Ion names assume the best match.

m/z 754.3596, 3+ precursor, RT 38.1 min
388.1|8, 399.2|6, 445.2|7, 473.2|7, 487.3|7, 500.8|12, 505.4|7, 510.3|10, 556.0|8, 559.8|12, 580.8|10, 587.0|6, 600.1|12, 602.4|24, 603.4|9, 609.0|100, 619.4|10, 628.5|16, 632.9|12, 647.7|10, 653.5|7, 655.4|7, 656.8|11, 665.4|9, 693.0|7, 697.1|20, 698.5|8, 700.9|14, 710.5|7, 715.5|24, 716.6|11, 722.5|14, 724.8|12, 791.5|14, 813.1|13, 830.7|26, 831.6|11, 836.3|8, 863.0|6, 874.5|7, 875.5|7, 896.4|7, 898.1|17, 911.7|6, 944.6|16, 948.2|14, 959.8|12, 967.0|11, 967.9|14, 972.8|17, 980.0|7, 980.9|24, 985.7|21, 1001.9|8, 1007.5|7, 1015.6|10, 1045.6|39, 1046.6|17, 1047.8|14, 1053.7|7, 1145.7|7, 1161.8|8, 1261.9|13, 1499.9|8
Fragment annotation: [(944.6, "y(8)"), (1045.6, "y(9) +T"), (580.8, "y(10)^2 +D"), (1261.9, "y(11) +T"), (830.7, "y(14)^2 +RLE"), (967.0, "y(17)^2 +ASD"), (487.3, "b(5)"), (602.4, "b(6) +D"), (609.0, "b(11)^2"), (911.7, "b(17)^2"), (980.0, "b(18)^2 +H"), (1015.6, "y(18)-18^2"), (600.1, "b(11)-18^2"), (603.4, "b(6) 13C"), (1046.6, "y(9) 13C")]
Sequence: GRDASDRLETDTAQSFAHQR
Certainty: 99%
Elemental formula: C91H145N33O35
Calculated mass: 2260.0581 Da
Precursor mass error: -0.5 ppm
Matched intensity: 37%
Backbone bonds with an ion: 9 of 19
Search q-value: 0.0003
Protein: HD domain-containing protein (FQA18_16335, A0A558G785)
Location: 185-204
Species: Haloferax volcanii
Order taken from the database: G1-D3, A4-S5, R7-E9, A13-A17, Q19-R20

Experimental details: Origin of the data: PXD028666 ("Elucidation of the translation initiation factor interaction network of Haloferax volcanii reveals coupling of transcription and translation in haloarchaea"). The material is from Haloferax volcanii. Sample details: material: cytoplasmic extract, nickel affinity eluate; extract: His6-tag co-affinity isolation, tryptic digest. The proteins underwent trypsin digestion. These are CID spectra acquired on LTQ Orbitrap Velos. Low-resolution MS/MS; allow 0.5 m/z on fragment masses.